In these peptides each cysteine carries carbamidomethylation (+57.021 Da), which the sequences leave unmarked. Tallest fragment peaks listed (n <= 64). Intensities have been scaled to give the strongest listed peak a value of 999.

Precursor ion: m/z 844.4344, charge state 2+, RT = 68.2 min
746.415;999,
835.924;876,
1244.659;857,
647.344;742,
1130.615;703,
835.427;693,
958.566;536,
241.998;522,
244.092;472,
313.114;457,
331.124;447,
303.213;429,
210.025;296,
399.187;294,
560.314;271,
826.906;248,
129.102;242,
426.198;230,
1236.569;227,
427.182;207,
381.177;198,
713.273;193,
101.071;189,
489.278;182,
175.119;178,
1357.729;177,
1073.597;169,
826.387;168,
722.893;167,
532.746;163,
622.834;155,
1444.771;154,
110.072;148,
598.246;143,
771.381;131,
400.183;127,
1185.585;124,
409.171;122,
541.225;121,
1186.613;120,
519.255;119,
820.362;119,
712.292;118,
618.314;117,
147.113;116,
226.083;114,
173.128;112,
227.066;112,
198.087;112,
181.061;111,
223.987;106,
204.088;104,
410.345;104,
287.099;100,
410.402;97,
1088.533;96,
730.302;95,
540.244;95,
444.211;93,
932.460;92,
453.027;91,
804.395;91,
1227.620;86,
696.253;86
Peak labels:
101.071: a1
129.102: y1-18
147.113: y1
226.083: b2-18
227.066: b2-17
244.092: b2
287.099: int(NGD)
303.213: y2
313.114: b3-18
331.124: b3
400.183: int(INGD)
426.198: b4-18
427.182: b4-17
444.211: b4
489.278: y4
540.244: b5-18
541.225: b5-17
560.314: y5
598.246: b6-17
622.834: y12^2+
647.344: y6
712.292: b7-18
713.273: b7-17
722.893: y14^2+
730.302: b7
746.415: y7
771.381: b15^2+
835.427: precursor-18^2+
835.924: precursor-17^2+
958.566: y9
1073.597: y10
1130.615: y11
1227.620: y12-17
1244.659: y12
1357.729: y13
1444.771: y14
Peptide: QDSINGDIVVSAADRK [99%]
Formula: C69H118N22O27
Monoisotopic mass: 1686.8537 Da
Share of listed intensity explained: 72%
Cleavages seen: 12 of 15
Observed mass: 1686.854 Da

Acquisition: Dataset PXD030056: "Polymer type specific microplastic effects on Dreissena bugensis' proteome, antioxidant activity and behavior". Taxonomy: Dreissena rostriformis bugensis. Conditions of this sample: material: digestive gland. Proteins were subjected to digestion with trypsin. Measured on Q Exactive HF-X.